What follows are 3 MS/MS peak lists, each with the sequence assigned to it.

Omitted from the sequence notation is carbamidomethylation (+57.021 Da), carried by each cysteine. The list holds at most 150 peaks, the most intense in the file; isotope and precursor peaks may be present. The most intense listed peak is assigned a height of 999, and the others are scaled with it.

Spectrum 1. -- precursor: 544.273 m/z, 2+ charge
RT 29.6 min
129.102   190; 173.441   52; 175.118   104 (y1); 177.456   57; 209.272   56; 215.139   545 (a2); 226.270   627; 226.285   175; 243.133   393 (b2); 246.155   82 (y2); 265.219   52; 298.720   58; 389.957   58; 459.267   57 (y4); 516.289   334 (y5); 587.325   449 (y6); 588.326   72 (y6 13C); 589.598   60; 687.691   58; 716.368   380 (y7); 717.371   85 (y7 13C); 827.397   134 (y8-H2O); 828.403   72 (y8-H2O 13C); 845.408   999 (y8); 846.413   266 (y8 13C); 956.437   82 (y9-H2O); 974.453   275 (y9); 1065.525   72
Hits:
* LEEEAGNVAR (confident)
Formula: C44H74N14O18 | Theoretical neutral mass: 1086.5306 Da

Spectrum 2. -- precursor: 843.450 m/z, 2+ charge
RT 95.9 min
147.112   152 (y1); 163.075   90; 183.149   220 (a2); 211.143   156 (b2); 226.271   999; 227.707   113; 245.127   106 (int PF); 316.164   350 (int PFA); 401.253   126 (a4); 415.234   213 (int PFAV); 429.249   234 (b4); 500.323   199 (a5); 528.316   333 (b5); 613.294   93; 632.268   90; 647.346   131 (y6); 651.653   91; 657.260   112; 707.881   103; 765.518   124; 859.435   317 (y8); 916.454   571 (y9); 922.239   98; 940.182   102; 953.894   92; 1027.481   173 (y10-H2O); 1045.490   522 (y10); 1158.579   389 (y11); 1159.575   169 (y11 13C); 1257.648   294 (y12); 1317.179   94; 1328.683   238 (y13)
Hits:
* LPFAVIEGPDGGCLIK (confident)
Formula: C77H124N18O22S | Theoretical neutral mass: 1684.8858 Da

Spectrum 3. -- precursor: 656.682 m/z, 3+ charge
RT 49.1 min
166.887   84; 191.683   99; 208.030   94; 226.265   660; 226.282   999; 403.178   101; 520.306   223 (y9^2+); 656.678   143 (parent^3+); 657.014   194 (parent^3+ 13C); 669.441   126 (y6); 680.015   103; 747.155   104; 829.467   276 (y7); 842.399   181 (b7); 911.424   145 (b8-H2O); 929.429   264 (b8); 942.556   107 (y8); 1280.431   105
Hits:
* VRQEDVDSPLCAVRPVK (probable)
Formula: C83H142N26O27S | Theoretical neutral mass: 1967.0258 Da

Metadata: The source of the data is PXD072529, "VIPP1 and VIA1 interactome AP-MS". The study covers Synechocystis sp. PCC 6803 and Chlamydomonas reinhardtii. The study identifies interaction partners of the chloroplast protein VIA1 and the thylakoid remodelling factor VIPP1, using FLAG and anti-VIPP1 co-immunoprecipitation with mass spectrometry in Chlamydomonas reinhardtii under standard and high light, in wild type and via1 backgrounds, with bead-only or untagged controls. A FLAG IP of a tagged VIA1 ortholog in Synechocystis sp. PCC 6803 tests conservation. Experimental condition: extract: co-immunoprecipitation eluate, in-gel trypsin digest. Protein digestion was performed with trypsin. Peptide fragmentation: HCD.